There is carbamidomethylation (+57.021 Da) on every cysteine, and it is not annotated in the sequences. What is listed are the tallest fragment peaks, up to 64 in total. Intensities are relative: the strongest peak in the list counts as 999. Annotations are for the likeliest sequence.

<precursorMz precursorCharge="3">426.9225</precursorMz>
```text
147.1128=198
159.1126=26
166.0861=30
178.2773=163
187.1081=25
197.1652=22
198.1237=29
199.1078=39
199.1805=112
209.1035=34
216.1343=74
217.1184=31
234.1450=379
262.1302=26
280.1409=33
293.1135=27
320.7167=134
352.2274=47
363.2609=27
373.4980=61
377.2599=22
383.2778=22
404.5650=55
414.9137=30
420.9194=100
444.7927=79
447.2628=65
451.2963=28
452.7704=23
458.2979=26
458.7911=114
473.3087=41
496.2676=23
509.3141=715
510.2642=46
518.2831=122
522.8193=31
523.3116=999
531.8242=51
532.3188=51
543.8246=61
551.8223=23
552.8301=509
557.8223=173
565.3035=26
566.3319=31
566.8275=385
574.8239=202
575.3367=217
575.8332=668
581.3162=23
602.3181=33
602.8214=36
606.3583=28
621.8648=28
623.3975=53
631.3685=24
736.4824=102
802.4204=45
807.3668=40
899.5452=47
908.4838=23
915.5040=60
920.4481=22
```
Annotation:
mz,ion
523.3116,b8++
566.8275,b9++
234.1450,y2+
574.8239,y9-NH3++
147.1128,y1+
557.8223,b9-H2O++
320.7167,b5++
518.2831,y8-NH3++
458.7911,b7++
199.1805,a2+
736.4824,b6-NH3+
420.9194,precursor-H2O+++
216.1343,y2-H2O+
623.3975,b5-NH3+
899.5452,b7-NH3+
217.1184,y2-NH3+
293.1135,YE internal
383.2778,b3+
377.2599,b6++
Candidate sequences:
  IIRTRIYESK: 99%
Mods: none
Formula: C57H99N17O16
Monoisotopic mass: 1277.7456 Da
Error: +0.1 ppm
Intensity explained: 47%
Bond coverage: 6 of 9
Neutral mass: 1277.746 Da
Order not fixed by the main ion series: I1-R3, T4-R5

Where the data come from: Organisms in this study: Homo sapiens and Mus musculus. Conditions of this sample: genotype: JMJD5 wild type. The sample was digested using trypsin. Fragmentation: HCD; instrument: Orbitrap Fusion Lumos.